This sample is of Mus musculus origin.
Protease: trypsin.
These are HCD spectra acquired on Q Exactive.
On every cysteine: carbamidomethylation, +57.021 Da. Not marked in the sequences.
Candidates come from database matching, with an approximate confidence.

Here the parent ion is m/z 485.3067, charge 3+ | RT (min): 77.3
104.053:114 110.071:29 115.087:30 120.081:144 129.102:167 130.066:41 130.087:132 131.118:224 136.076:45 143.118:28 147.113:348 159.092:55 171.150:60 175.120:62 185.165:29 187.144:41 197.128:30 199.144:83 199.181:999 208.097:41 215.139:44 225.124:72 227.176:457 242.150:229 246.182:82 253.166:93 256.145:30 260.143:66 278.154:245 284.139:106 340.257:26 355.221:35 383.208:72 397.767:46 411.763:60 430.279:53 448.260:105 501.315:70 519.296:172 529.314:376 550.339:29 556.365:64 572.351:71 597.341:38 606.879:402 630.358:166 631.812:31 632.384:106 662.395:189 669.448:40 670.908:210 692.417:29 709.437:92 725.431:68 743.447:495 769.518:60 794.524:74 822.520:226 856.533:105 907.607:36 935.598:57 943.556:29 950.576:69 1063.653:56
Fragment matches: {"y1": 147.113, "y2": 278.154, "y4": 448.260, "y5": 519.296, "y6": 632.384, "y10++": 550.339, "y11++": 606.879, "y12++": 670.908, "b2": 242.150, "b6": 709.437, "b6++": 355.221, "b7": 822.520, "b7++": 411.763, "b8": 935.598, "y1-H2O": 129.102, "y1-NH3": 130.087, "y2-H2O": 260.143, "y12-NH3++": 662.395, "b2-NH3": 225.124, "a7": 794.524, "a8": 907.607, "imm. M": 104.053}
Leading candidate: LQLRPTLIAGIMK
Posterior probability: 99%
Alternative assignments: nothing close
Chemical formula: C66H120N18O16S
Calculated mass: 1452.8850 Da
Precursor error: +9.1 ppm
Matched intensity: 40%
Protein: Glutathione S-transferase kappa 1 (Gstk1, Q9DCM2)
Protein positions: 37-49
Protein's organism: Mus musculus
Observed mass: 1452.898 Da